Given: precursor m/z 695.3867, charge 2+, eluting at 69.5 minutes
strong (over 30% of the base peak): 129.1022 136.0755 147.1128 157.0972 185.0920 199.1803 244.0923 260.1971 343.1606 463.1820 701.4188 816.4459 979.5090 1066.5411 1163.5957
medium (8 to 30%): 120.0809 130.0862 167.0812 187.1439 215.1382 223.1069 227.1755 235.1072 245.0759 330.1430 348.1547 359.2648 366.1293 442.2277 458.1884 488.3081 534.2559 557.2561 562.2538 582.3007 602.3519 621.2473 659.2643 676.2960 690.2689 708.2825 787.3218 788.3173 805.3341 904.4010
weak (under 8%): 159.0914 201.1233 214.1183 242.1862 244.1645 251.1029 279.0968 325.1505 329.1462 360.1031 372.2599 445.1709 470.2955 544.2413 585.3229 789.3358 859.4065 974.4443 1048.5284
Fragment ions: y1+ +K = 147.1128, y2+ +L = 260.1971, y3+ +V = 359.2648, y4+ +E = 488.3081, y5+ +N = 602.3519, y6+ +V = 701.4188, y7+ +D = 816.4459, y8+ +Y = 979.5090, y9+ +S = 1066.5411, y10+ +P = 1163.5957, y10++ = 582.3007, b2+ +IL = 227.1755, y1-H2O+ = 129.1022, y1-NH3+ = 130.0862, y2-H2O+ = 242.1862, y4-H2O+ = 470.2955, y5-NH3+ = 585.3229, y9-H2O+ = 1048.5284, a2+ = 199.1803, int PS-CO = 157.0972, int PS-H2O = 167.0812, int PS = 185.0920, int VN = 214.1183, int SY-CO = 223.1069, int NE = 244.0923, int SY = 251.1029, int YD = 279.0968, int VNE-H2O = 325.1505, int DVN = 329.1462, int PSY-H2O = 330.1430, int VNE = 343.1606, int PSY = 348.1547, int SYD = 366.1293, int VNEV = 442.2277, int DVNE = 458.1884, int PSYD = 463.1820, int PSYDV = 562.2538, int PSYDVN = 676.2960, immonium Y = 136.0755
Assignment: ILPSYDVNEVLK
Probability: 0.99
Alternative assignments: none
PTMs: none
Precursor error: +2.7 ppm
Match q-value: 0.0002
Source protein: Peptidase, M20/M25/M40 family (TDE_0068, Q73RM0)
Location: 288-299
Taxon: Treponema denticola
Neutral mass: 1388.759 Da
Order not fixed by the main ion series: none

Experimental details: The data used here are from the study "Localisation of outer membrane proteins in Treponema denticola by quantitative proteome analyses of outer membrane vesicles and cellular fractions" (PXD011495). Material from Treponema denticola ATCC 35405 was analysed. SDS-PAGE for 6 min, in-gel trypsin digestion, Orbitrap (Q Exactive) LC-MS/MS, label-free quantification with MaxQuant. Conditions of this sample: strain: ATCC 35405. Enzymatic digestion was performed using trypsin. Note that the instrument was Q Exactive.